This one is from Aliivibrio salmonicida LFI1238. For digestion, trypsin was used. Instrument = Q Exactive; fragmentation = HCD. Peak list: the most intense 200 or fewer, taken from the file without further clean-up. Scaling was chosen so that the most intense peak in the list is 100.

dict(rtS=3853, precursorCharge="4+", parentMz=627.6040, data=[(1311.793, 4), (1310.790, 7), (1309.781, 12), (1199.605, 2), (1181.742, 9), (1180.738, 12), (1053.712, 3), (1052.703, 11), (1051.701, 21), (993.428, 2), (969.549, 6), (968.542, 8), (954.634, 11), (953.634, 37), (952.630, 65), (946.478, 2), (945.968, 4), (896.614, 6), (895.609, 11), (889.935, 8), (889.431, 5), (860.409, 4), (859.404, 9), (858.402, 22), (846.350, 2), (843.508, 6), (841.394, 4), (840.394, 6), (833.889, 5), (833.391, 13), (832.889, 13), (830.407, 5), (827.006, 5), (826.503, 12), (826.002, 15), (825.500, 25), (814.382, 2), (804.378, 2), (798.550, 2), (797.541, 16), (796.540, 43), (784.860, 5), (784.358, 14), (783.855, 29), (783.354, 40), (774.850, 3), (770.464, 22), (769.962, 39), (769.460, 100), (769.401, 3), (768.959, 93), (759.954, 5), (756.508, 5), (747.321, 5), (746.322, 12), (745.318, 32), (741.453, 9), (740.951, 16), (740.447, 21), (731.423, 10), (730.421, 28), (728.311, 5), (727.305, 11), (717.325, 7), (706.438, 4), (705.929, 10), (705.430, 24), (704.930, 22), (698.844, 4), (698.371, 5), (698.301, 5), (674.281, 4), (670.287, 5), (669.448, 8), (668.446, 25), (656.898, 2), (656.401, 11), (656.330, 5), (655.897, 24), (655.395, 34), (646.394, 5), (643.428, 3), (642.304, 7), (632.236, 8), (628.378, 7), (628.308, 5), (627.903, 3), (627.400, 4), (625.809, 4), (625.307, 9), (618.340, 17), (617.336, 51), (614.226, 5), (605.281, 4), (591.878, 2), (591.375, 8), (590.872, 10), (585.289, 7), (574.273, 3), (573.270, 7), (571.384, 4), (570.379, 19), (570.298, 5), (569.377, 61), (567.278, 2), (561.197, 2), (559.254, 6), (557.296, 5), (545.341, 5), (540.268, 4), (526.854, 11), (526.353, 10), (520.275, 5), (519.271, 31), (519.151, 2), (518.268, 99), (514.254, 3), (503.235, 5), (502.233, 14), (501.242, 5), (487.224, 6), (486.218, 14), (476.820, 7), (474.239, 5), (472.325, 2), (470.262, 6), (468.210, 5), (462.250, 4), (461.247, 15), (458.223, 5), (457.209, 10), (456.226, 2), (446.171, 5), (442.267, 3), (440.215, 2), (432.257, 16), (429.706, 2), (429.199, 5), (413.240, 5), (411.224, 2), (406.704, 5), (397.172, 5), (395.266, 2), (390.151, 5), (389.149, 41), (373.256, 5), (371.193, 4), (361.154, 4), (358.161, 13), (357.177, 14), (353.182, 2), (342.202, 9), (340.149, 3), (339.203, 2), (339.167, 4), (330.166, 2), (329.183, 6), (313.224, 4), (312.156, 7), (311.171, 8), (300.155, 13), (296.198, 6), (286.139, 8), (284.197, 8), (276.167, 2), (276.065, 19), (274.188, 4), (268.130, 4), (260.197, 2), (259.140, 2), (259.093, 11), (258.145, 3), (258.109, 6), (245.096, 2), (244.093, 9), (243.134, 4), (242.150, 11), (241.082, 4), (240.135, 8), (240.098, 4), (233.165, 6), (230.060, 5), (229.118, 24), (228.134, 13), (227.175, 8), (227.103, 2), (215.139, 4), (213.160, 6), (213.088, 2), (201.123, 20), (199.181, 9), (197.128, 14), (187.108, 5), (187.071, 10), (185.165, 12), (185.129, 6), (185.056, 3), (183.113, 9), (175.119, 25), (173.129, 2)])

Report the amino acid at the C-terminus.
R, that is, arginine.

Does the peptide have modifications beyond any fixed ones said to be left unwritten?
Yes; carbamidomethylation on C1.

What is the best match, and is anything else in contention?
* C[+57.0215]DLIADGIIGAVEEVGVKVPVVVR (almost certain, 99%)

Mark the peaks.
y15++ 13C 769.460, y15++ 768.959, y9 952.630, y5 569.377, y7 796.540, b3 389.149, y15++ 13C2 769.962, y9 13C 953.634, y12++ 655.395, b7 745.318, y1 175.119, y6 668.446, y16++ 825.500, y13++ 13C 705.430, DL internal 229.118, y12++ 13C 655.897, y13++ 704.930, y15++ 13C3 770.464, b8 858.402, y10 1051.701, y14++ 740.447, DL-CO internal 201.123, b2 276.065, y5 13C 570.379, y14++ 13C 740.951, y7 13C 797.541, y16++ 13C 826.002, IADG internal 357.177, b4 502.233, VP internal 197.128, GAV internal 228.134, VEE internal 358.161, IAD internal 300.155, b7 13C 746.322, y11 1180.738, y12 1309.781, y16++ 13C2 826.503, y10 13C 1052.703, b7-H2O 727.305, y8 895.609, y9 13C2 954.634, y10++ 13C 526.854, y12++ 13C2 656.401, IGA internal 242.150, EE internal 259.093, y10++ 526.353, AD internal 187.071, y11++ 590.872, y13++ 13C2 705.929, b8 13C 859.404, y14++ 13C2 741.453, LI-CO internal 199.181, y11 13C 1181.742, ADG internal 244.093, DLI internal 342.202, GII internal 284.197, y6 13C 669.448, LI internal 227.175, y11++ 13C 591.375, DGI internal 286.139, y12 13C 1310.790, b5 573.270, a7 717.325, y9++ 476.820, VPV internal 296.198, y8 13C 896.614, b8-H2O 840.394, IA internal 185.129, b6-H2O 670.287, AVEE internal 429.199, b4 13C 503.235, y3 373.256, b7-H2O 13C 728.311, a8 830.407, y12-H2O++ 646.394, y15-H2O++ 759.954, a4 474.239, y16++ 13C3 827.006, DLIA internal 413.240, b7 13C2 747.321, b3 13C 390.151, y2 274.188, b8 13C2 860.409, a3 361.154, y12 13C2 1311.793, y5 13C2 571.384, EE-H2O internal 241.082, b8-H2O 13C 841.394, VEE-H2O internal 340.149, b5 13C 574.273, y10 13C2 1053.712, y12++ 13C3 656.898, ADG internal 13C 245.096, y4 472.325, y11++ 13C2 591.878, y7 13C2 798.550, VPVV internal 395.266

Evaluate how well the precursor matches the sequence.
Theoretical m/z = 627.6030, thus error = +1.6 ppm.